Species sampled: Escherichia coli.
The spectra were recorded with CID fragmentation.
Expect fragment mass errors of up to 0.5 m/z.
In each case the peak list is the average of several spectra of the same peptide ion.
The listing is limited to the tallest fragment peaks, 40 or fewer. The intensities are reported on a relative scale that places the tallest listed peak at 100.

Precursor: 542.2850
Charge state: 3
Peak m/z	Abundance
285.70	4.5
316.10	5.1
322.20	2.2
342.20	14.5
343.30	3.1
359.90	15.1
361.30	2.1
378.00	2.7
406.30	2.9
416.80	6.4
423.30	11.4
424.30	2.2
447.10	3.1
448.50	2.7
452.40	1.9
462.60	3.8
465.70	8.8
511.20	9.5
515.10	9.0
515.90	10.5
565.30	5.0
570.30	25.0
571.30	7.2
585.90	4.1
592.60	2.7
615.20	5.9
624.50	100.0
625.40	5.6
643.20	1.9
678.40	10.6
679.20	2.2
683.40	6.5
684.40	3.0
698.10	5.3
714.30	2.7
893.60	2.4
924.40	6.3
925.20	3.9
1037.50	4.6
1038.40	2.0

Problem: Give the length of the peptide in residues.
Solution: A total of 13 residues.

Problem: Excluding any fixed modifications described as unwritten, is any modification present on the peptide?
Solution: Yes, the peptide has oxidation on M3.

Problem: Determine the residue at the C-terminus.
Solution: R, arginine.

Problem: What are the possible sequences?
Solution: ETM[Oxidation]PEKPLLFTFR (confidence 99%)

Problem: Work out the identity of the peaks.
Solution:
ion	m/z
y4++	285.70
y2	322.20
y5++	342.20
b3	378.00
y3	423.30
y3 M+1	424.30
y11+++	465.70
y8++	511.20
y4	570.30
y4 M+1	571.30
y10++	624.50
y5	683.40
y5 M+1	684.40
y11++	698.10
b6-H2O	714.30
y7	893.60
b9-H2O	1037.50
b9-H2O M+1	1038.40

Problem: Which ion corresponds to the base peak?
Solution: m/z 624.50 corresponds to y10++, i.e. the last 10 residues (PEKPLLFTFR), charge 2+.

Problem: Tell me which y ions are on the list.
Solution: y2, y3, y4, y5, y7, y8, y10 and y11.